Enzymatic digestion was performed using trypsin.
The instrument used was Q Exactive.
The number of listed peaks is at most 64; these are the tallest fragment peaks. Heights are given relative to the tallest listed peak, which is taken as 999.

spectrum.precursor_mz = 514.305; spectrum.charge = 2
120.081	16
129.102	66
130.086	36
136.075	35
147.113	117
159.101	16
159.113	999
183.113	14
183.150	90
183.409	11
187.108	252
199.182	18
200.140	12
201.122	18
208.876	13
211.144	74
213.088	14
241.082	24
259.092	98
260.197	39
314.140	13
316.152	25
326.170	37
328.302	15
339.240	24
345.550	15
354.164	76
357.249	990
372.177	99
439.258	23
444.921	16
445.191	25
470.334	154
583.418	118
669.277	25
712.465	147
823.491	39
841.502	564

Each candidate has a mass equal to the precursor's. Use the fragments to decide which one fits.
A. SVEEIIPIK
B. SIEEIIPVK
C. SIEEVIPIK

A. Matching the b and y ions to the spectrum gives 10 for A, 2 for B and 5 for C.

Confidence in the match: 99%
What each peak is: y1-H2O (129.102), y1-NH3 (130.086), y1 (147.113), a2 (159.113), int IP-CO (183.150), b2 (187.108), int IP (211.144), int EE-H2O (241.082), int EE (259.092), y2 (260.197), b3 (316.152), y3-H2O (339.240), int EEI-H2O (354.164), y3 (357.249), int EEI (372.177), b4 (445.191), y4 (470.334), y5 (583.418), y6 (712.465), y7-H2O (823.491), y7 (841.502)